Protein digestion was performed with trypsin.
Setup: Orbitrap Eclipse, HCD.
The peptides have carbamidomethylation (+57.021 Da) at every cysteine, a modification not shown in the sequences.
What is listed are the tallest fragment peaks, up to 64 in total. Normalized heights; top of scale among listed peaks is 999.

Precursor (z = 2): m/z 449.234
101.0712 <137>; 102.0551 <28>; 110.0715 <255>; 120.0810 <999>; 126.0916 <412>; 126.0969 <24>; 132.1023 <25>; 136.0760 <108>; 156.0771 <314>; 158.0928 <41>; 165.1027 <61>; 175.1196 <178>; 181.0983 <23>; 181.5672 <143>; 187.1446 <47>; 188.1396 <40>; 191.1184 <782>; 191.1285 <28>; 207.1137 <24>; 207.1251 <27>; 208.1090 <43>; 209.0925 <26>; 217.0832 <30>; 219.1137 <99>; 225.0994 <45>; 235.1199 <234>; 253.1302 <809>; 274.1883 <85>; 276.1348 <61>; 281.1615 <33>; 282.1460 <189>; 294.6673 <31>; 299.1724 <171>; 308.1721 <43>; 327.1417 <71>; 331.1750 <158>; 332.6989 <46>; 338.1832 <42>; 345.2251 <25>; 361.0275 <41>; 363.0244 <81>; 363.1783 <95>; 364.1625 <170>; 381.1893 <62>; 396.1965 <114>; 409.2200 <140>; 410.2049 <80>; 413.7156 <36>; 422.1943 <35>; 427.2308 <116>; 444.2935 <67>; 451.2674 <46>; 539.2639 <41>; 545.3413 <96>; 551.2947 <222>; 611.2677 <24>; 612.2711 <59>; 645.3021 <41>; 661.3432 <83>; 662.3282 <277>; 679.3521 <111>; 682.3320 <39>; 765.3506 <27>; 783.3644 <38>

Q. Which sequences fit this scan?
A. AFQK(+42.01)QPH
Conf.: very strong, 99%
Lower-ranked matches: none

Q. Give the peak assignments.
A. y1 (156.0771); y2 (253.1302); y3 (381.1893); y4 (551.2947); y5 (679.3521); y6^2 (413.7156); b2 (219.1137); y2-18 (235.1199); y3-18 (363.1783); y3-17 (364.1625); y5-17 (662.3282); a2 (191.1184); int(FQ) (276.1348); int(QK(+42.01)) (299.1724); int(QK(+42.01)Q) (427.2308); immonium Q (101.0712); immonium H (110.0715); immonium F (120.0810); immonium K(ac)-17 (126.0916)

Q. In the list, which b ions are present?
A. b2.

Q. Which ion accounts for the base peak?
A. m/z 120.0810 is identified as immonium F, representing the immonium ion of phenylalanine.

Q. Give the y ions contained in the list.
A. y1, y2, y3, y4, y5 and y6.